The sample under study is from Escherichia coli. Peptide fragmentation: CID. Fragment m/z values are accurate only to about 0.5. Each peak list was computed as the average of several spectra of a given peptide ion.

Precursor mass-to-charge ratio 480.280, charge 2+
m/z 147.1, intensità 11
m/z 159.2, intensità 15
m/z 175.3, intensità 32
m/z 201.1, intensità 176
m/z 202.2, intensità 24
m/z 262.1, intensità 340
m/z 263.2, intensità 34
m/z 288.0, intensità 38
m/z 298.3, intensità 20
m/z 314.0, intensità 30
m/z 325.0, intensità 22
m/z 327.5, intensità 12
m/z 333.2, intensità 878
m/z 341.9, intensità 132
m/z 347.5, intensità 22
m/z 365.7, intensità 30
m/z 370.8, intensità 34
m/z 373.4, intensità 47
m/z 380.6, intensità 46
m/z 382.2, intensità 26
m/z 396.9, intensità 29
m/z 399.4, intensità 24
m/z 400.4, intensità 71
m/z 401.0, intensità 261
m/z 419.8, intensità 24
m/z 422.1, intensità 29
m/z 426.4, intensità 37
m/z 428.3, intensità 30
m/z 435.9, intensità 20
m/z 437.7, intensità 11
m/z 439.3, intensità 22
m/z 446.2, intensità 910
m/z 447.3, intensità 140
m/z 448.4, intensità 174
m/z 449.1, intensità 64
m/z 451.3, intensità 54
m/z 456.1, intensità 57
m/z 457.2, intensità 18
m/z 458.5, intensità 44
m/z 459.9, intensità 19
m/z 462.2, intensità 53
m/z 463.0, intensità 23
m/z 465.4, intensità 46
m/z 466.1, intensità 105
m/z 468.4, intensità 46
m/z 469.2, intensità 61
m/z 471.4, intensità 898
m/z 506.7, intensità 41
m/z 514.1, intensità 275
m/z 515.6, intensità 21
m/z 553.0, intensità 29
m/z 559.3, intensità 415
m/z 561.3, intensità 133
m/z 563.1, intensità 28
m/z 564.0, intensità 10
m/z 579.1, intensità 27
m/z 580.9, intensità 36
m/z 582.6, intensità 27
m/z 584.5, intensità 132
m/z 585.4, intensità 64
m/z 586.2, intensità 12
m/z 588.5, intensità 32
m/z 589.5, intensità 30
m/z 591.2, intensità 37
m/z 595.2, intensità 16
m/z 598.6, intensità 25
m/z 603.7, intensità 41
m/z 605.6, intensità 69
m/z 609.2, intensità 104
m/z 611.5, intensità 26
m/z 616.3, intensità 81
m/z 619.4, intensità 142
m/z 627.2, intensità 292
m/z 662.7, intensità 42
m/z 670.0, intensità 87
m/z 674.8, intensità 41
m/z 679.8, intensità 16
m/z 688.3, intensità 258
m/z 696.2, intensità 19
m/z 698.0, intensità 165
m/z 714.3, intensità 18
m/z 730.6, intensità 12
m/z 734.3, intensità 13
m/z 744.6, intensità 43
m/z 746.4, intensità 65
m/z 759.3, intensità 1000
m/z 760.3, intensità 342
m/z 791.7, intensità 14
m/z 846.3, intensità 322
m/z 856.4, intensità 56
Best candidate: ISAELLASR - secure, 99%
Modified residues: none; Intensity explained: 67%; Cleavages seen: 7 of 8; Protein: Ribonuclease D (rnd, P09155)
Identified fragments:
| m/z | ion |
|---|---|
| 201.1 | b(2) |
| 262.1 | y(2) |
| 333.2 | y(3) |
| 401.0 | b(4) |
| 446.2 | y(4) |
| 447.3 | y(4) iso1 |
| 471.4 | precursor-H2O++ |
| 514.1 | b(5) |
| 559.3 | y(5) |
| 609.2 | b(6)-H2O |
| 627.2 | b(6) |
| 688.3 | y(6) |
| 759.3 | y(7) |
| 760.3 | y(7) iso1 |
| 846.3 | y(8) |